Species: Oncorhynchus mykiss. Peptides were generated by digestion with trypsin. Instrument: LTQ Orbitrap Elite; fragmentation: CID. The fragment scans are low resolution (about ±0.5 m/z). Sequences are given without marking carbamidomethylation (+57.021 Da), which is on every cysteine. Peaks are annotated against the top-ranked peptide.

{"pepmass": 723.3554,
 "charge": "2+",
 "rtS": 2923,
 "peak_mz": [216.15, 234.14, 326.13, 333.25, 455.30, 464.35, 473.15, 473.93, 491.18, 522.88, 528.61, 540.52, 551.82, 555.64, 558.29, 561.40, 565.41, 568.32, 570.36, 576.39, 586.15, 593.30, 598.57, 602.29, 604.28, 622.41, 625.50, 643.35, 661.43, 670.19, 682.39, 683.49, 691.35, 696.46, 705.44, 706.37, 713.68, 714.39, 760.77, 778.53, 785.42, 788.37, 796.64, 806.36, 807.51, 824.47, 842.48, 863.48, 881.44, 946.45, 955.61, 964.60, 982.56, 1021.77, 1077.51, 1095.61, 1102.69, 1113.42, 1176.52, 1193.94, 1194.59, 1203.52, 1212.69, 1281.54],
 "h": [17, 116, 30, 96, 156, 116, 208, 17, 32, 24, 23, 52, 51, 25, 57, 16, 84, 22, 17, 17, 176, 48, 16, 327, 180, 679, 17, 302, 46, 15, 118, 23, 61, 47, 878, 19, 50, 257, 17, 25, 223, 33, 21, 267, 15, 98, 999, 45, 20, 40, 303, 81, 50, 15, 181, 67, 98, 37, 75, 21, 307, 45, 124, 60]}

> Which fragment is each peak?
- y2, 234.14
- y3, 333.25
- y4, 464.35
- y5, 565.41
- y6, 622.41
- y7, 785.42
- y8, 842.48
- y9, 955.61
- y10, 1102.69
- y10 2+, 551.82
- y11, 1203.52
- y11 2+, 602.29
- b4, 491.18
- b5, 604.28
- b6, 661.43
- b7, 824.47
- b8, 881.44
- b9, 982.56
- b11, 1212.69
- b3-H2O, 326.13
- b4-H2O, 473.15
- b6-H2O, 643.35
- b7-H2O, 806.36
- b8-H2O, 863.48
- b9-H2O, 964.60
- b10-H2O, 1095.61
- b11-H2O, 1194.59
- b12-H2O, 1281.54
- parent-H2O 2+, 714.39
- b7-H2O iso1, 807.51

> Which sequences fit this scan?
ELTM[Oxidation]LGYGTMVSK [99%]

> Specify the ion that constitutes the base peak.
Identity of m/z 842.48: y8 - the last 8 residues (GYGTMVSK), charge 1+.

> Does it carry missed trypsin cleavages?
None were missed.